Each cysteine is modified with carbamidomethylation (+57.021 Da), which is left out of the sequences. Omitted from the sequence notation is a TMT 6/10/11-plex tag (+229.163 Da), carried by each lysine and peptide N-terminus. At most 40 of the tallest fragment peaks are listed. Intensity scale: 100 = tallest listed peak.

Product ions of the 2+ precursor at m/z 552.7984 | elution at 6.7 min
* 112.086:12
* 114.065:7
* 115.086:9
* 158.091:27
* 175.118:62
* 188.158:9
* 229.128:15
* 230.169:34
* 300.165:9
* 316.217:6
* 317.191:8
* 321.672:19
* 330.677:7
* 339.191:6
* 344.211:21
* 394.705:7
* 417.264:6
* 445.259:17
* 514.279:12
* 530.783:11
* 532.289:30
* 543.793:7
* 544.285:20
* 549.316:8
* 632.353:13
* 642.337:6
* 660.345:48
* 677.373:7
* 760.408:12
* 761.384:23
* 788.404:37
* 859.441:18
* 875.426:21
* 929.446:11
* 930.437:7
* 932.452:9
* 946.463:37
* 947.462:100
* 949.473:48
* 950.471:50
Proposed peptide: NTSQQAAR
Confidence: very strong, 99%
Other possibilities: none
PTMs: only the fixed ones
Molecular formula: C41[13C]4H78N15[15N]O16
Calculated mass: 1103.5886 Da
Precursor error: -5.8 ppm
Share of listed intensity explained: 54%
Cleavages seen: 7 of 7
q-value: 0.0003
Measured neutral mass: 1103.582 Da
Assigned peaks:
* 112.086:12 Imm-R-NH3
* 114.065:7 n/a
* 115.086:9 n/a
* 158.091:27 y(1)-NH3
* 175.118:62 y(1)
* 188.158:9 n/a
* 229.128:15 y(2)-NH3
* 230.169:34 intact tag
* 300.165:9 y(3)-NH3
* 316.217:6 a(1)
* 317.191:8 y(3)
* 321.672:19 n/a
* 330.677:7 n/a
* 339.191:6 n/a
* 344.211:21 b(1)
* 394.705:7 n/a
* 417.264:6 a(2)
* 445.259:17 b(2)
* 514.279:12 b(3)-H2O
* 530.783:11 n/a
* 532.289:30 b(3)
* 543.793:7 parent-H2O²⁺
* 544.285:20 parent-NH3²⁺
* 549.316:8 n/a
* 632.353:13 a(4)
* 642.337:6 b(4)-H2O
* 660.345:48 b(4)
* 677.373:7 n/a
* 760.408:12 a(5)
* 761.384:23 y(7)
* 788.404:37 b(5)
* 859.441:18 b(6)
* 875.426:21 n/a
* 929.446:11 n/a
* 930.437:7 n/a
* 932.452:9 n/a
* 946.463:37 n/a
* 947.462:100 n/a
* 949.473:48 n/a
* 950.471:50 n/a

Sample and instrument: The digest was prepared with trypsin. Peptides were fragmented with HCD.